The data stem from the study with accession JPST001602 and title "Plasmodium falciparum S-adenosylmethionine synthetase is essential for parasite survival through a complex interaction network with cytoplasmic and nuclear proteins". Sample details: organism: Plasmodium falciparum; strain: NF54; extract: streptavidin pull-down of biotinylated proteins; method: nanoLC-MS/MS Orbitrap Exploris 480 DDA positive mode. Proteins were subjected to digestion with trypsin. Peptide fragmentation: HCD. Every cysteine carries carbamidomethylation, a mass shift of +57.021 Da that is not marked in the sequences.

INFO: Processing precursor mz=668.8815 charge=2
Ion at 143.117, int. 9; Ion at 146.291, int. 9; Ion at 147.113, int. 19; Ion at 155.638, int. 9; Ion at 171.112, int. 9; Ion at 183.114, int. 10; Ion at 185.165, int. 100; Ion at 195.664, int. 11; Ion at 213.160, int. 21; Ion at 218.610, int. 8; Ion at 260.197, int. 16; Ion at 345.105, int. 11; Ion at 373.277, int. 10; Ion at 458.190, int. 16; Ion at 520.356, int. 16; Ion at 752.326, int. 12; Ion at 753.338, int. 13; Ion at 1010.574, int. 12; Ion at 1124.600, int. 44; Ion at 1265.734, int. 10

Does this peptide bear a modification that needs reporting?
No, nothing to report.

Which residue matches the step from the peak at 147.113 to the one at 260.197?
The observed gap, 113.084, agrees with the residue mass of leucine or isoleucine (L/I), 113.084.

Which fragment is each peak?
{"y1": 147.113, "y2": 260.197, "y3": 373.277, "y9": 1124.600, "b2": 213.160, "a2": 185.165, "internal-DDN": 345.105, "internal-DDNI": 458.190}

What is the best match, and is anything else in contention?
1) LVDDNIFFILK (0.99)

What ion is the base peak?
The ion observed at m/z 185.165 is a2. It represents the first 2 residues (LV), charge 1+, minus CO.

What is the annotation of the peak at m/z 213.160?
m/z 213.160 represents b2, namely the first 2 residues (LV), charge 1+.